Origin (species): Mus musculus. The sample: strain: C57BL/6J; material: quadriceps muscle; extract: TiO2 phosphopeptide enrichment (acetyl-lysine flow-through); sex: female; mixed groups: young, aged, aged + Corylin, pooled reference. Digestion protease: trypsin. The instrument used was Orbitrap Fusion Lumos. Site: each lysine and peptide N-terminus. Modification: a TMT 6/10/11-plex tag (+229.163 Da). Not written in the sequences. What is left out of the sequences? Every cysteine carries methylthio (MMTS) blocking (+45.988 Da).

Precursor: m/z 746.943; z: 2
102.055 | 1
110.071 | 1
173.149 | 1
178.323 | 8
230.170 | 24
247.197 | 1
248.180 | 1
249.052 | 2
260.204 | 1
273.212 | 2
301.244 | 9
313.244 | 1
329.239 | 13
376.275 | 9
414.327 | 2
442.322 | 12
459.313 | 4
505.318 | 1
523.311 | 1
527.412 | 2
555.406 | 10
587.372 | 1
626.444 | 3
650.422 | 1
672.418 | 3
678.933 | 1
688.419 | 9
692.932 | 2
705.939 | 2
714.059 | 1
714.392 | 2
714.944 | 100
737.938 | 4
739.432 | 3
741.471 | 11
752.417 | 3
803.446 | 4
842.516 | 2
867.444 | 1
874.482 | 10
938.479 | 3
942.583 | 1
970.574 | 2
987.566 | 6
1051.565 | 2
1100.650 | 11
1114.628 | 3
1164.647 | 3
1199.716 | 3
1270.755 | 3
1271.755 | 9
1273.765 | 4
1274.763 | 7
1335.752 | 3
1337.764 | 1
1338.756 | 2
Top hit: VLIADTQM[Oxidation]K
Probability correct: 99%
Modified residues: oxidation on M8; Molecular formula: C60[13C]8H119N13[15N]2O19S; Monoisotopic mass: 1491.8736 Da; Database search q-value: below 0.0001; Organism: Mus musculus; Observed mass: 1491.871 Da; Order not shown by the fragments: none
Ion assignments: 714.944: precursor-CH4SO++, 230.170: cleaved tag, 329.239: b1, 442.322: b2, 741.471: b5, 1100.650: y8-CH4SO, 555.406: b3, 874.482: y6-CH4SO, 376.275: y1, 688.419: y4-CH4SO, 301.244: a1, 987.566: y7-CH4SO, 737.938: precursor-H2O++, 459.313: y2-CH4SO, 803.446: y5-CH4SO, 1164.647: y8, 626.444: b4, 938.479: y6, 752.417: y4, 970.574: b7, 842.516: b6, 1051.565: y7, 527.412: a3, 414.327: a2, 587.372: y3-CH4SO, 942.583: a7, 523.311: y2, 867.444: y5